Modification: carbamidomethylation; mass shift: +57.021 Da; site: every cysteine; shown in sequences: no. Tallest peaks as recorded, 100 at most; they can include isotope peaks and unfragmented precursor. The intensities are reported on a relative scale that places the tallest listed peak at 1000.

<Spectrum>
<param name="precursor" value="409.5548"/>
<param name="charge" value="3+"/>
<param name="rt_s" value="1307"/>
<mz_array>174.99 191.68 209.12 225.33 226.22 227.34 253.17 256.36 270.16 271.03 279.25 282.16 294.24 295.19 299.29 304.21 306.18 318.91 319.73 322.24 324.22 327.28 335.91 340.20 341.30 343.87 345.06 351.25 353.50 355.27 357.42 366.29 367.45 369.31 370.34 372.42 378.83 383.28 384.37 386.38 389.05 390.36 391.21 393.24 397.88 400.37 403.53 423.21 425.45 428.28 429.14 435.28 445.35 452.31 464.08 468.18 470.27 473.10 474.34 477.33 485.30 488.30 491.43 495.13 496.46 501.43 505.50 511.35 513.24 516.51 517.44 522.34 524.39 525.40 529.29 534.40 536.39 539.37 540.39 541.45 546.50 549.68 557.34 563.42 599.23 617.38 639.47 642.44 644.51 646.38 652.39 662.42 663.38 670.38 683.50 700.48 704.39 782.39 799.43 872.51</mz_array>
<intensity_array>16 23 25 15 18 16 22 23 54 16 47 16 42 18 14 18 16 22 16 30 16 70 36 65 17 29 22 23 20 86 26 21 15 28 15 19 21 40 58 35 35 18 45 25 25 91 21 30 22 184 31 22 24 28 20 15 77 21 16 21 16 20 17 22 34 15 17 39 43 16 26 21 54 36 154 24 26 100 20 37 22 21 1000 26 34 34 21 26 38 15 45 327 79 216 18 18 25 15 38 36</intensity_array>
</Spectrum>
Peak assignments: 327.28: b3, 355.27: y3, 400.37: y7²⁺, 428.28: b4, 429.14: b4 13C, 452.31: y4-H2O, 470.27: y4, 539.37: b5-H2O, 540.39: b5-H2O 13C, 557.34: y5 or b5, 670.38: y6 or b6, 799.43: y7, 872.51: b8
First choice: RLGTELSDHAK
ID confidence: 0.99
Competing matches: none
PTMs: none; Calculated mass: 1225.6415 Da; Error: +0.9 ppm; Bonds covered: 4 of 10; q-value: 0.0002; Measured neutral mass: 1225.643 Da; Order not shown by the fragments: R1-G3, E5-S7, H9-K11

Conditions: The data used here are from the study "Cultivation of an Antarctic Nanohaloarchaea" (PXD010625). Experimental condition: run type: fraction series; organism: Candidatus Nanohaloarchaeum antarcticus with Halorubrum lacusprofundi (enrichment co-culture); material: cells (whole cell protein extract); extract: SDS-PAGE gel slice, in-gel trypsin digest; fraction: gel slice 95-175 kDa. Peptides were generated by digestion with trypsin. Spectrometer: Orbitrap Fusion Lumos. Expect fragment mass errors of up to 0.5 m/z.